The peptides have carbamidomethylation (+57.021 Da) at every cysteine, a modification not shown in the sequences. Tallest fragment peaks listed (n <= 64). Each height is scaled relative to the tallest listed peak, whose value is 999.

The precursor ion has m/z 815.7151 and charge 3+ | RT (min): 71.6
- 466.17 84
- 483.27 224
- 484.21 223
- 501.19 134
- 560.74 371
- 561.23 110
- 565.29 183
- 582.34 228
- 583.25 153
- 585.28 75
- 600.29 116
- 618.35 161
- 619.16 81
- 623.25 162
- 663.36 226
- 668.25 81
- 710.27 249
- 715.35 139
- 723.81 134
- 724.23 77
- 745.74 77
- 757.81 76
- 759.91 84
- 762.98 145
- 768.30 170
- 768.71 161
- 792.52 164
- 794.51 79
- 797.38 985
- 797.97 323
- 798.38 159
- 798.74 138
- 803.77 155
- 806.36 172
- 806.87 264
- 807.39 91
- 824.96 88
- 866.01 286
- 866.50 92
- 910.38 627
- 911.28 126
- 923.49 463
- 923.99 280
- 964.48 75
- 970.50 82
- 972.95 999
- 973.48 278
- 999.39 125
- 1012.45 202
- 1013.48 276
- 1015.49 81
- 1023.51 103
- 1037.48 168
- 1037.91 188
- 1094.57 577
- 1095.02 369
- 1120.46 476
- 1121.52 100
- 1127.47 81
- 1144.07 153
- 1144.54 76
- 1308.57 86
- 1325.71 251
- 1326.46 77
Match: GTVNEVDFHPTQPIISSCSNDK
Estimated confidence: very strong
PTMs: only the fixed ones
Chemical formula: C103H161N29O38S
Precursor error: -1.8 ppm
Intensity explained: 59%
Cleavages seen: 14 of 21
From protein: Uncharacterized protein (AB1Y20_012705, A0AB34IJG7)
Protein positions: 323-344
Protein's organism: Prymnesium parvum
Measured neutral mass: 2444.123 Da
Order taken from the database: G1-T2, P10-Q12, C18-K22
Marked peaks: 972.95 [y17^2], 797.38 [y7], 910.38 [y8], 1094.57 [y19^2], 1120.46 [y10], 923.49 [y16^2], 560.74 [y10^2], 866.01 [y15^2], 1325.71 [b12], 710.27 [y6], 582.34 [b6-H2O], 663.36 [b12^2], 483.27 [b5-H2O], 1037.91 [y18^2], 768.30 [b14^2], 792.52 [y14^2], 623.25 [y5], 1144.07 [y20^2], 715.35 [b7], 723.81 [y13^2], 501.19 [b5], 911.28 [y8+i], 999.39 [b9], 600.29 [b6], 1023.51 [y9], 1121.52 [y10+i], 824.96 [b15^2]

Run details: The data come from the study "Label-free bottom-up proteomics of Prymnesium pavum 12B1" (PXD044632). The sample was taken from Prymnesium parvum. Recorded for this sample: strain: 12B1; material: lyophilized cell pellet; extract: tryptic peptides (urea/SDS lysate). Peptides were produced with trypsin as the protease. Measured on Orbitrap Fusion (CID). Fragments were measured at unit resolution, so match them within 0.5 m/z.